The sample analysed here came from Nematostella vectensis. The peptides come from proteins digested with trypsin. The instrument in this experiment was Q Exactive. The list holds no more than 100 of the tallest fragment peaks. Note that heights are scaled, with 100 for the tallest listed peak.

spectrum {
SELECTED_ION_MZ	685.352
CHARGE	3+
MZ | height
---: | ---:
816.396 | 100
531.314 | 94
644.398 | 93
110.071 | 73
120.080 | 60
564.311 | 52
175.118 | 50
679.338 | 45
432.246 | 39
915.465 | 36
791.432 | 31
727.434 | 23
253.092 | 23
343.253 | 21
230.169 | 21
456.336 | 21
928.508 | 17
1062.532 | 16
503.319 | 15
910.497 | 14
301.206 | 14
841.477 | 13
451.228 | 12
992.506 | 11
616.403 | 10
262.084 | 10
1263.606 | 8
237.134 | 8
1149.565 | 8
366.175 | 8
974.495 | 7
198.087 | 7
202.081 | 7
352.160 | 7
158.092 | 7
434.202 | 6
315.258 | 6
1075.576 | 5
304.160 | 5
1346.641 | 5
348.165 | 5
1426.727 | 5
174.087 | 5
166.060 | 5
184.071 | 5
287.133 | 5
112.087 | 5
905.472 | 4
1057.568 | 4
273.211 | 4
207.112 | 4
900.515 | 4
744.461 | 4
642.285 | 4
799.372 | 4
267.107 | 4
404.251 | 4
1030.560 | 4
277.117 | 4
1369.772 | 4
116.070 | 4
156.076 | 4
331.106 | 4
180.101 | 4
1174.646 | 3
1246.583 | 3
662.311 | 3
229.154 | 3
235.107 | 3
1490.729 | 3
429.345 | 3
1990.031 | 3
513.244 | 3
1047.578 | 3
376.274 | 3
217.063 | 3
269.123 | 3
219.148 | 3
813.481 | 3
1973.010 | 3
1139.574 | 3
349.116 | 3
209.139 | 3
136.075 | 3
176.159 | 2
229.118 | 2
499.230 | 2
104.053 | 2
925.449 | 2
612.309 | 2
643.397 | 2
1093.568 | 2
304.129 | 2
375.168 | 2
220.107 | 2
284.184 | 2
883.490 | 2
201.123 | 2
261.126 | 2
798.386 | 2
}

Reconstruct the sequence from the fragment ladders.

For the precursor at m/z 685.352 in charge state 3+, the neutral mass is 2053.034 Da.

Reading from the C-terminal end, the y series starts at water plus a proton (19.018):
y1 175.118: +156.100 = R
y2 304.160: +129.042 = E
y3 451.228: +147.068 = F
y4 564.311: +113.083 = L/I
y5 679.338: +115.027 = D
y6 816.396: +137.058 = H
y7 915.465: +99.069 = V
y8 1062.532: +147.067 = F
y9 1149.565: +87.033 = S
y10 1263.606: +114.041 = N
Whole peptide (MH+) minus the last y ion: 790.44 = a gap of unknown composition

From the N-terminus, the b series, with one proton (1.007) as its origin:
b1 301.206: +300.199 = A with the terminal +229.16
b2 432.246: +131.040 = M
b3 531.314: +99.068 = V
b4 644.398: +113.084 = L/I
b5 791.432: +147.034 = M(+15.99)
b6 905.472: +114.040 = N
b7 992.506: +87.034 = S
b8 1139.574: +147.068 = F
b(n) 1490.729: +351.155 = a gap of unknown composition

The matched sequence, (tmt)-AMVIM(ox)NSFVHDIFER, has a theoretical mass of 2053.033 Da. The masses do not tell L from I, so that choice is not read from the ladders.

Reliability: near certain
Fragment annotation: 104.053 -> imm. M, 110.071 -> imm. H, 112.087 -> imm. R-NH3, 120.080 -> imm. F, 158.092 -> y1-NH3, 174.087 -> int. NS-CO, 175.118 -> y1, 184.071 -> int. NS-H2O, 201.123 -> int. DI-CO, 202.081 -> int. NS, 207.112 -> int. SF-CO, 209.139 -> int. VH-CO, 229.118 -> int. DI, 230.169 -> tag ion, 235.107 -> int. SF, 237.134 -> int. VH, 253.092 -> int. HD, 261.126 -> int. IM(ox), 262.084 -> int. M(ox)N, 273.211 -> a1, 277.117 -> int. FE, 287.133 -> y2-NH3, 301.206 -> b1, 304.160 -> y2, 331.106 -> int. M(ox)NS-H2O, 349.116 -> int. M(ox)NS, 352.160 -> int. VHD, 366.175 -> int. HDI, 375.168 -> int. IM(ox)N, 404.251 -> a2, 432.246 -> b2, 434.202 -> y3-NH3, 451.228 -> y3, 499.230 -> int. FVHD, 503.319 -> a3, 513.244 -> int. HDIF, 531.314 -> b3, 564.311 -> y4, 616.403 -> a4, 644.398 -> b4, 662.311 -> y5-NH3, 679.338 -> y5, 727.434 -> b5-CH4SO, 791.432 -> b5, 798.386 -> y6-H2O, 799.372 -> y6-NH3, 816.396 -> y6, 841.477 -> b6-CH4SO, 905.472 -> b6, 915.465 -> y7, 928.508 -> b7-CH4SO, 974.495 -> b7-H2O, 992.506 -> b7, 1062.532 -> y8, 1075.576 -> b8-CH4SO, 1139.574 -> b8, 1149.565 -> y9, 1174.646 -> b9-CH4SO, 1246.583 -> y10-NH3, 1263.606 -> y10, 1346.641 -> y11-CH4SO, 1426.727 -> b11-CH4SO, 1490.729 -> b11